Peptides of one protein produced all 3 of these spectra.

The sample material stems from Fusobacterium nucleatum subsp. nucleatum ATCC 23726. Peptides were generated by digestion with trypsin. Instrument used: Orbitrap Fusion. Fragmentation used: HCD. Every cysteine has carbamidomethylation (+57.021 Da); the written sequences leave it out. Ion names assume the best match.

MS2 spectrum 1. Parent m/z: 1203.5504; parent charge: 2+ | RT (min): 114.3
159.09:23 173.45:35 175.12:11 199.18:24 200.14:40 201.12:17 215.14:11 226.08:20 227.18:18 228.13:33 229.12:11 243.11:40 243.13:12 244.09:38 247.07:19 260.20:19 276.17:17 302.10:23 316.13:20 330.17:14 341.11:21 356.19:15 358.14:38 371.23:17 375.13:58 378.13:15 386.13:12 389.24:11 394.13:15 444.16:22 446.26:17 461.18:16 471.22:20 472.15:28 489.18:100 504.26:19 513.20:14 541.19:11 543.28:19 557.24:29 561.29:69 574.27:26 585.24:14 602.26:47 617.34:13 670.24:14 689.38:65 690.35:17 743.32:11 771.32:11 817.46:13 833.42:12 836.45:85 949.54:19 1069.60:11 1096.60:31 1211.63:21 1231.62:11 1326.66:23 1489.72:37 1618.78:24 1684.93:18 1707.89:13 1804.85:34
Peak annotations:
y2 +LK: 260.20
y3 +E: 389.24
y5 +GD: 561.29
y6 +K: 689.38
y7 +F: 836.45
y8 +I: 949.54
y9 +F: 1096.60
y10 +D: 1211.63
y11 +D: 1326.66
y12 +Y: 1489.72
y13 +E: 1618.78
y14 +W: 1804.85
b2 +MD: 247.07
b3 +Q: 375.13
b4 +N: 489.18
b5 +I: 602.26
y3-H2O: 371.23
y5-H2O: 543.28
b4-NH3: 472.15
b5-NH3: 585.24
b6-NH3: 771.32
a4: 461.18
a5: 574.27
int(NI-CO): 200.14
int(EL-CO): 215.14
int(NI): 228.13
int(QN): 243.11
int(EL): 243.13
int(DQ): 244.09
int(FK): 276.17
int(GDE): 302.10
int(WE): 316.13
int(QNI): 356.19
int(DQN): 358.14
int(DDF): 378.13
int(YDD): 394.13
int(DQNI): 471.22
int(YDDF): 541.19
Imm-W: 159.09
Suggested sequence: MDQNIWEYDDFIFKGDELK (confidence 99%)

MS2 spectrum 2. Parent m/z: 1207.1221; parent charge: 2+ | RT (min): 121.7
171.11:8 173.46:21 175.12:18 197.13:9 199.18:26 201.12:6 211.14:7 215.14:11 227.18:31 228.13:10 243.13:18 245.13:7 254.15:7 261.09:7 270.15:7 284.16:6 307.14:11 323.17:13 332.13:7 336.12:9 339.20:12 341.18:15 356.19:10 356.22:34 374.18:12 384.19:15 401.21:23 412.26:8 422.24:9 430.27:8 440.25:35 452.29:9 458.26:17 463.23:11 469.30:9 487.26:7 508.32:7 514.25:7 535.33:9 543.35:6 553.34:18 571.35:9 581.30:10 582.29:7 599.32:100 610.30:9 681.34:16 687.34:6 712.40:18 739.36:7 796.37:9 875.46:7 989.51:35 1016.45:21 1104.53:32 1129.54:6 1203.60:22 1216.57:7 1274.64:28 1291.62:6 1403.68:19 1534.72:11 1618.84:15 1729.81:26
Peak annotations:
y2 +CK: 307.14
y4 +GV: 463.23
y5 +F: 610.30
y6 +A: 681.34
y7 +D: 796.37
y9 +GY: 1016.45
y10 +I: 1129.54
y11 +S: 1216.57
y16: 1729.81
b2 +GL: 171.11
b5 +TSV: 458.26
b6 +I: 571.35
b3-H2O: 254.15
b4-H2O: 341.18
b5-H2O: 440.25
b6-H2O: 553.34
a5: 430.27
a6: 543.35
int(GYD): 336.12
int(PSTVE): 514.25
Suggested sequence: GLTSVIIPSTVESIGYDAFGVCK (confidence 99%)

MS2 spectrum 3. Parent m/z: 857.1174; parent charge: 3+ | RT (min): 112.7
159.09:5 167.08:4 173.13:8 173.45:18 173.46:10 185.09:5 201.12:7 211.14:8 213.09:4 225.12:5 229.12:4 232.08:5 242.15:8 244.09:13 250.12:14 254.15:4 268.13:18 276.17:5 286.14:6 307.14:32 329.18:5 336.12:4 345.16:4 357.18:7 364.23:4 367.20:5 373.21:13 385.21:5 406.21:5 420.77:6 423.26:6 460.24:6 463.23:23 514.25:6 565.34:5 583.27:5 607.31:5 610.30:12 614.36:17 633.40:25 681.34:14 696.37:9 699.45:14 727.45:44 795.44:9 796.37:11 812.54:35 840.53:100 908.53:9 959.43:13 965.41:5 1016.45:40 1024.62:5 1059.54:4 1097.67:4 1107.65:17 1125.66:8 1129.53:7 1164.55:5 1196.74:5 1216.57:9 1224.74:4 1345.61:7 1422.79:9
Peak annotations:
y2 +CK: 307.14
y3 +V: 406.21
y4 +G: 463.23
y5 +F: 610.30
y6 +A: 681.34
y7 +D: 796.37
y8 +Y: 959.43
y9 +G: 1016.45
y10 +I: 1129.53
y11 +S: 1216.57
y12 +E: 1345.61
b6: 614.36
b7 +I: 727.45
b7++: 364.23
b8 +I: 840.53
b8++: 420.77
b10 +PS: 1024.62
b11 +T: 1125.66
b12 +V: 1224.74
b11-H2O: 1107.65
b14-H2O: 1422.79
a7: 699.45
a8: 812.54
a11: 1097.67
a12: 1196.74
int(PS-H2O): 167.08
int(TV-CO): 173.13
int(PS): 185.09
int(TV): 201.12
int(IP): 211.14
int(VE): 229.12
int(PST-H2O): 268.13
int(PST): 286.14
int(GYD): 336.12
int(PSTV): 385.21
int(PSTVE): 514.25
Suggested sequence: RGLTSVIIPSTVESIGYDAFGVCK (confidence 99%)

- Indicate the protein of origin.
  Leucine-rich repeat domain-containing protein (HMPREF0397_0753, D5RC18).

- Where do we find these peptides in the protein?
  MDQNIWEYDDFIFKGDELK (1-19), RGLTSVIIPSTVESIGYDAFGVCK (60-83), GLTSVIIPSTVESIGYDAFGVCK (61-83).

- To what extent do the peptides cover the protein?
  Covered residues: 43/197 (22%).